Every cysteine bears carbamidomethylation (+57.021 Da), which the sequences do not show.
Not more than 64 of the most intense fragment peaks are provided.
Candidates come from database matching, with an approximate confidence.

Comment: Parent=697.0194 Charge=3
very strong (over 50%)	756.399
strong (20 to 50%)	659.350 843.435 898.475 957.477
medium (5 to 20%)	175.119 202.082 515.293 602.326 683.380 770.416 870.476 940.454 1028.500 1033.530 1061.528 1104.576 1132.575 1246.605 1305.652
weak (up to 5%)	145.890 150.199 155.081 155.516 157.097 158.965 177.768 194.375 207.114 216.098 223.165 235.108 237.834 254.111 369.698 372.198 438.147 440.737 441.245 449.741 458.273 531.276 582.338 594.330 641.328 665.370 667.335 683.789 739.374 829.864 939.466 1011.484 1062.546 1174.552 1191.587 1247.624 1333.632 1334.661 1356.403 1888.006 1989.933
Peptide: AGSRPLTSQYANSPGSGPSVR (high)
Chemical formula: C87H141N29O31 | Mass error: +0.7 ppm | Intensity explained: 86% | Bond coverage: 15 of 20 | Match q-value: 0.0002 | Measured neutral mass: 2088.036 Da
Fragment assignments:
y8: 756.399
b9: 898.475
y7: 659.350
y10: 957.477
y9: 843.435
b11: 1132.575
y5: 515.293
y11: 1028.500
a9: 870.476
y6: 602.326
b7: 683.380
y10-NH3: 940.454
b10: 1061.528
internal NS: 202.082
y1: 175.119
b8: 770.416
b12: 1246.605
a11: 1104.576
y12: 1191.587
internal PG: 155.081
y11-NH3: 1011.484
b3: 216.098
y4: 458.273
b6: 582.338
b4: 372.198
y12-NH3: 1174.552
b10 2+: 531.276
internal YA: 235.108
b13 2+: 667.335
y10-H2O: 939.466
b9 2+: 449.741
b7-H2O: 665.370
y4-NH3: 441.245
b9-H2O 2+: 440.737
y8-H2O 2+: 369.698
y7-H2O: 641.328
y8-NH3: 739.374
internal YA-CO: 207.114

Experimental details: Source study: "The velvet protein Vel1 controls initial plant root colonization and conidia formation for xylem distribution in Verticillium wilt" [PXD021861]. The sample is from Verticillium dahliae JR2. Conditions of this sample: strain: JR2; material: mycelium; medium: potato dextrose medium; time: 72 h growth; extract: GFP-Trap affinity pull-down. The protease used was trypsin. Acquisition was done on Q Exactive HF. The software merged each recognised isotope cluster into one peak at charge 1.